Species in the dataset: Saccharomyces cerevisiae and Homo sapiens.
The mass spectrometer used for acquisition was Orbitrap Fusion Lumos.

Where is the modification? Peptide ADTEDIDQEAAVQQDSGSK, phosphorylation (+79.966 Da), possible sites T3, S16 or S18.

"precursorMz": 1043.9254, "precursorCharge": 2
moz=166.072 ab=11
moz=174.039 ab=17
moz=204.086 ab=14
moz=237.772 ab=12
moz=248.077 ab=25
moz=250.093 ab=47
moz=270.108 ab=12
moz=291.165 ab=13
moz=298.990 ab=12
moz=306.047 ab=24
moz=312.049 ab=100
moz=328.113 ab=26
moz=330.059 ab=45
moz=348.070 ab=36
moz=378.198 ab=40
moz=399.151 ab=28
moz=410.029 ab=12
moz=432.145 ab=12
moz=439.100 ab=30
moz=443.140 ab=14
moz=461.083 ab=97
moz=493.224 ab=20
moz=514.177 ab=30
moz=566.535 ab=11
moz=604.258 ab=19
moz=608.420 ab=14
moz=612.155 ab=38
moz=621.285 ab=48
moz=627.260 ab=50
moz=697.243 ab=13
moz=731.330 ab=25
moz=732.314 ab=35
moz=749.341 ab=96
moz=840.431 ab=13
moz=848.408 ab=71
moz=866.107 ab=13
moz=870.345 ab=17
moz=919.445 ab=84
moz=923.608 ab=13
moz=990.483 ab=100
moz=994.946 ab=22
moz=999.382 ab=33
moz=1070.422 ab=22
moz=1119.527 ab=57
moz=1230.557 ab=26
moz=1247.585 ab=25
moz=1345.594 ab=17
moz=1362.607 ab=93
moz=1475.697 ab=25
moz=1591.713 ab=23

Compatible with y7 at 749.341, y10 at 990.483 and y13 at 1362.607: T3. Not compatible: S16. A modification at T3 accounts for y7 at 749.341, y10 at 990.483 and y13 at 1362.607, whereas one at S18 does not. Modified at T3: ADT[+79.9663]EDIDQEAAVQQDSGSK.

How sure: high
Peak labels: 291.17 y3 +GSK; 378.20 y4 +S; 493.22 y5 +D; 621.29 y6 +Q; 749.34 y7 +Q; 848.41 y8 +V; 919.45 y9 +A; 990.48 y10 +A; 1119.53 y11 +E; 1247.59 y12 +Q; 1362.61 y13 +D; 1475.70 y14 +I; 612.16 b5; 604.26 y6-NH3; 731.33 y7-H2O; 732.31 y7-NH3; 1230.56 y12-NH3; 1345.59 y13-NH3; 270.11 b3-H3PO4; 399.15 b4-H3PO4; 514.18 b5-H3PO4; 627.26 b6-H3PO4; 870.35 b8-H3PO4; 999.38 b9-H3PO4; 1070.42 b10-H3PO4